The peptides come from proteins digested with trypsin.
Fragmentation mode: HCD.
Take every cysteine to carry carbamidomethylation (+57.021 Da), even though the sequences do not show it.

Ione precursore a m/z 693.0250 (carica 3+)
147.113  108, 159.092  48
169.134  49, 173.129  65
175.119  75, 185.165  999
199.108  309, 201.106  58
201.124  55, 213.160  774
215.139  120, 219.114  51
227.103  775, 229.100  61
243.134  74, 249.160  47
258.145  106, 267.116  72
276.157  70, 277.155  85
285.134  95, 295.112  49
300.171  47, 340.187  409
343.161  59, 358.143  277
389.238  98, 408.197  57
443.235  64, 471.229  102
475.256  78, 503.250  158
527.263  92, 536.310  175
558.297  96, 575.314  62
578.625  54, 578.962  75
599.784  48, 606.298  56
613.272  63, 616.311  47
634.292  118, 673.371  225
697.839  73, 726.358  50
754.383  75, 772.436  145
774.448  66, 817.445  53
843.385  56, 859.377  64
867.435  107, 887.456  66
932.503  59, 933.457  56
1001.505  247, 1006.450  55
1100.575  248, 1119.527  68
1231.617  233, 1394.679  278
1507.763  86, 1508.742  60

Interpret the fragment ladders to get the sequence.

With a charge of 3+, the precursor at m/z 693.0250 amounts to 2076.053 Da as a neutral molecule.

y series (read from the C-terminus; start 19.018, water plus a proton):
y1 147.113: +128.095 = K
y2 276.157: +129.044 = E
y3 389.238: +113.081 = L/I
y4 536.310: +147.072 = F
y5 673.371: +137.061 = H
y6 772.436: +99.065 = V
y7 887.456: +115.020 = D
y8 1001.505: +114.049 = N
y9 1100.575: +99.070 = V
y10 1231.617: +131.042 = M
y11 1394.679: +163.062 = Y
y12 1507.763: +113.084 = L/I
Whole peptide (MH+) minus the last y ion: 569.30 = a gap, left open

Result: [gap 569.30]LYMVNDVHFLEK, incomplete where a mass is shown. I and L are not distinguished.

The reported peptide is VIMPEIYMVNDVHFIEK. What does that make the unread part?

569.30 Da is VIMPE, whose residues add up to 569.288.
Total: 2076.042 Da calculated, 2076.053 Da from the precursor.

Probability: 99%
Assigned peaks: 147.113 [y1] | 276.157 [y2] | 389.238 [y3] | 536.310 [y4] | 673.371 [y5] | 772.436 [y6] | 887.456 [y7] | 1001.505 [y8] | 1100.575 [y9] | 1231.617 [y10] | 616.311 [y10 2+] | 1394.679 [y11] | 697.839 [y11 2+] | 1507.763 [y12] | 754.383 [y12 2+] | 867.435 [y14 2+] | 578.625 [y14 3+] | 213.160 [b2] | 258.145 [y2-H2O] | 185.165 [a2] | 199.108 [int. PE-CO] | 201.106 [int. MP-CO] | 215.139 [int. EI-CO] | 227.103 [int. PE] | 229.100 [int. MP] | 243.134 [int. EI] | 249.160 [int. IY-CO] | 267.116 [int. YM-CO] | 277.155 [int. IY] | 285.134 [int. HF] | 295.112 [int. YM] | 340.187 [int. PEI] | 358.143 [int. MPE] | 408.197 [int. IYM] | 471.229 [int. IMPE] | 503.250 [int. PEIY] | 527.263 [int. HFIE] | 634.292 [int. PEIYM] | 578.962 [y14 3+ M+1]